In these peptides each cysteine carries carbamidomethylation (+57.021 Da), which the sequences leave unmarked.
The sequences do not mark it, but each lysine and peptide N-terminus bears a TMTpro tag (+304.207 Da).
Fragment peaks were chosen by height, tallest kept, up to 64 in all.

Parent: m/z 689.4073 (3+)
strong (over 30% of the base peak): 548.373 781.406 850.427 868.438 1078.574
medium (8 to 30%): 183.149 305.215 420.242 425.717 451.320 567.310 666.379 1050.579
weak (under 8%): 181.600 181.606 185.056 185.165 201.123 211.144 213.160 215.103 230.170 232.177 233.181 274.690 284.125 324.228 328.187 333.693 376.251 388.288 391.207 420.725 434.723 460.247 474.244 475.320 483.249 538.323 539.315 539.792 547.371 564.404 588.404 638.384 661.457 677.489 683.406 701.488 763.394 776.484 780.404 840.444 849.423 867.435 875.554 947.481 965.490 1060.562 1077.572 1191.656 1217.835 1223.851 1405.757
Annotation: 451.320 is y1, 548.373 is y2, 274.690 is y2²⁺, 661.457 is y3, 776.484 is y4, 875.554 is y5, 420.242 is b1, 567.310 is b2, 666.379 is b3, 781.406 is b4, 868.438 is b5, 965.490 is b6, 1078.574 is b7, 1191.656 is b8, 1405.757 is b10, 763.394 is b4-H2O, 850.427 is b5-H2O, 947.481 is b6-H2O, 1060.562 is b7-H2O, 539.315 is a2, 638.384 is a3, 840.444 is a5, 1050.579 is a7, 683.406 is prec-H2O³⁺, 183.149 is internal-PI-CO, 185.165 is internal-IV-CO, 211.144 is internal-PI, 213.160 is internal-IV, 215.103 is internal-VD, 324.228 is internal-PII, 328.187 is internal-IVD, 538.323 is internal-PIIVD, 305.215 is cleaved tag
Matches:
1. N[+0.9840]FVDSPIIVDIPK - very strong
Modified residues: deamidation on N1; Theoretical neutral mass: 2065.1956 Da; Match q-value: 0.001; Taxon: Mus musculus; Observed mass: 2065.200 Da

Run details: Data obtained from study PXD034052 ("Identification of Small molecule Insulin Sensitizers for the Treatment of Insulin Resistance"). The sample was taken from Mus musculus. Experimental condition: multiplex: pooled TMTpro-16plex channels of mixed experimental conditions. The peptides come from proteins digested with trypsin. The instrument was Orbitrap Eclipse, and the fragmentation method was HCD.